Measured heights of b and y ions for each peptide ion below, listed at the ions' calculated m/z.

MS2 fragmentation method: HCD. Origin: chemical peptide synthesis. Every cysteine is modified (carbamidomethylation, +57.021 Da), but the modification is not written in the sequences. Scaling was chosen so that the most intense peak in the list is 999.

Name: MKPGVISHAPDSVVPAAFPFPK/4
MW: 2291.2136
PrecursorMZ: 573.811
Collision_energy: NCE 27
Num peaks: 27
147.1128 30 y(1)
244.1656 130 y(2)
260.1427 120 b(2)
318.1812 10 y(5) 2+
391.2340 20 y(3)
407.5413 20 b(12) 3+
437.7447 999 y(8) 2+
461.2524 20 b(9) 2+
487.2789 50 y(9) 2+
488.2867 180 y(4)
556.2911 40 y(16) 3+
567.2922 60 b(11) 2+
610.8082 310 b(12) 2+
626.3694 10 b(6)
635.3552 90 y(5)
637.8426 40 y(12) 2+
660.3425 639 b(13) 2+
706.3923 210 y(6)
709.8766 350 b(14) 2+
721.0650 20 y(21) 3+
758.4030 20 b(15) 2+
777.4294 190 y(7)
793.9216 30 b(16) 2+
829.4402 30 b(17) 2+
874.4822 779 y(8)
921.4975 50 b(9)
973.5505 20 y(9)

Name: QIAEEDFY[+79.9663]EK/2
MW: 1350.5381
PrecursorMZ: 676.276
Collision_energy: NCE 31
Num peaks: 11
147.1128 210 y(1)
242.1499 180 b(2)
276.1554 100 y(2)
313.1870 40 b(3)
519.1851 380 y(3)
666.2535 390 y(4)
781.2804 490 y(5)
910.3230 450 y(6)
1039.3656 210 y(7)
1110.4027 999 y(8)
1223.4868 60 y(9)

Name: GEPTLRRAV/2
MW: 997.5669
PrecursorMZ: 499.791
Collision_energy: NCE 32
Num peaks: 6
187.0713 111 b(2)
345.2245 32 y(3)
405.7327 79 b(7) 2+
406.7587 999 y(7) 2+
441.2512 32 b(8) 2+
812.5101 32 y(7)

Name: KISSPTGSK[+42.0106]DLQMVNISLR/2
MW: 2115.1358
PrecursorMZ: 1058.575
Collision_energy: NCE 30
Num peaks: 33
175.1190 290 y(1)
242.1863 50 b(2)
288.2030 90 y(2)
329.2183 100 b(3)
375.2350 470 y(3)
416.2504 320 b(4)
488.3191 160 y(4)
602.3621 569 y(5)
614.3508 100 b(6)
671.3723 40 b(7)
701.4304 280 y(6)
758.4043 40 b(8)
832.4709 430 y(7)
850.9536 999 y(15) 2+
894.4697 260 y(16) 2+
928.5098 110 b(9)
937.9857 120 y(17) 2+
960.5295 420 y(8)
994.5277 150 y(18) 2+
1043.5367 430 b(10)
1073.6135 669 y(9)
1156.6208 50 b(11)
1188.6405 500 y(10)
1284.6794 140 b(12)
1358.7461 280 y(11)
1445.7781 200 y(12)
1502.7996 380 y(13)
1514.7883 100 b(14)
1603.8472 110 y(14)
1700.9000 699 y(15)
1741.9153 50 b(16)
1787.9320 200 y(16)
1874.9640 230 y(17)

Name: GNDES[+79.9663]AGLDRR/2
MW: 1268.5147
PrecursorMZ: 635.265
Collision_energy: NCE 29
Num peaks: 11
172.0717 130 b(2)
175.1190 330 y(1)
287.0986 100 b(3)
331.2201 999 y(2)
344.1985 340 y(6) 2+
427.6976 90 y(7) 2+
446.2470 90 y(3)
492.2189 190 y(8) 2+
616.3525 110 y(5)
687.3896 130 y(6)
939.3091 80 b(9)

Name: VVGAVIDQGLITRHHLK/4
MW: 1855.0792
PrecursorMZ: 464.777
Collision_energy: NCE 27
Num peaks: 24
147.1128 50 y(1)
199.1441 180 b(2)
256.1656 70 b(3)
260.1969 50 y(2)
327.2027 380 b(4)
396.2354 70 y(6) 2+
397.2558 50 y(3)
426.2711 310 b(5)
452.7774 110 y(7) 2+
477.6124 10 y(12) 3+
509.3195 70 y(8) 2+
510.6352 20 y(13) 3+
534.3147 10 y(4)
537.8302 589 y(9) 2+
539.3552 50 b(6)
601.8594 420 y(10) 2+
654.3821 10 b(7)
659.3729 999 y(11) 2+
715.9150 649 y(12) 2+
765.4492 160 y(13) 2+
791.4635 30 y(6)
800.9677 20 y(14) 2+
829.4785 90 y(15) 2+
904.5475 40 y(7)

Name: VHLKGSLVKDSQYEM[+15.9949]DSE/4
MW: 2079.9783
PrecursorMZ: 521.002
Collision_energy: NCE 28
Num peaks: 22
148.0604 999 y(1)
235.0925 220 y(2)
237.1346 360 b(2)
350.2187 110 b(3)
368.2292 50 b(7) 2+
431.5822 60 b(12) 3+
478.3136 30 b(4)
481.8109 40 b(9) 2+
485.9367 100 b(13) 3+
528.9509 360 b(14) 3+
539.3244 50 b(10) 2+
577.9626 220 b(15) 3+
582.8404 40 b(11) 2+
616.3050 160 b(16) 3+
645.3157 120 b(17) 3+
646.8697 340 b(12) 2+
728.4014 340 b(13) 2+
735.4512 70 b(7)
792.9227 440 b(14) 2+
834.5196 130 b(8)
866.4404 60 b(15) 2+
923.9538 70 b(16) 2+